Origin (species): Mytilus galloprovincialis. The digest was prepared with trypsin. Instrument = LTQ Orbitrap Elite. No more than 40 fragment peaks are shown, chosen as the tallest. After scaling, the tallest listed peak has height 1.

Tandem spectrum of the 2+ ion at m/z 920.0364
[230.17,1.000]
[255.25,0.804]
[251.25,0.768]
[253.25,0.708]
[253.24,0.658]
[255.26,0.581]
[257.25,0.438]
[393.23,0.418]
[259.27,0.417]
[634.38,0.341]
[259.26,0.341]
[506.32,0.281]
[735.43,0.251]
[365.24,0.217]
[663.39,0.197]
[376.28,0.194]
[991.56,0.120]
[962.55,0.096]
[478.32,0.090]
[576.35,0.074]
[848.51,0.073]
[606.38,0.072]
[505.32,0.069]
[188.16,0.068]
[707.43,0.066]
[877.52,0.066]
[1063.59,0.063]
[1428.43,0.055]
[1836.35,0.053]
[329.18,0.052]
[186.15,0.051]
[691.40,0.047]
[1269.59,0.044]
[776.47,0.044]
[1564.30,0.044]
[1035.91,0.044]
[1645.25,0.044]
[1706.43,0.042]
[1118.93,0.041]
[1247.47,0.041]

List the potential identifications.
[TMT6plex]-YLQTLNTISAEK[TMT6plex]
Chance of being right: 0.99

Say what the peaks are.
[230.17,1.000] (cleaved tag)
[255.25,0.804] (?)
[251.25,0.768] (?)
[253.25,0.708] (?)
[253.24,0.658] (?)
[255.26,0.581] (?)
[257.25,0.438] (?)
[393.23,0.418] (b1)
[259.27,0.417] (?)
[634.38,0.341] (b3)
[259.26,0.341] (?)
[506.32,0.281] (b2)
[735.43,0.251] (b4)
[365.24,0.217] (a1)
[663.39,0.197] (y4)
[376.28,0.194] (y1)
[991.56,0.120] (y7)
[962.55,0.096] (b6)
[478.32,0.090] (a2)
[576.35,0.074] (y3)
[848.51,0.073] (b5)
[606.38,0.072] (a3)
[505.32,0.069] (y2)
[188.16,0.068] (?)
[707.43,0.066] (a4)
[877.52,0.066] (y6)
[1063.59,0.063] (b7)
[1428.43,0.055] (?)
[1836.35,0.053] (?)
[329.18,0.052] (internal TLN)
[186.15,0.051] (?)
[691.40,0.047] (?)
[1269.59,0.044] (?)
[776.47,0.044] (y5)
[1564.30,0.044] (?)
[1035.91,0.044] (?)
[1645.25,0.044] (?)
[1706.43,0.042] (?)
[1118.93,0.041] (?)
[1247.47,0.041] (?)

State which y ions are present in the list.
y1, y2, y3, y4, y5, y6 and y7.

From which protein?
Band 7 domain-containing protein (MGAL_10B051618, A0A8B6BQ75), residues 247 to 258.

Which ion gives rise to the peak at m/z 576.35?
m/z 576.35 represents y3, namely the last 3 residues (AEK), charge 1+.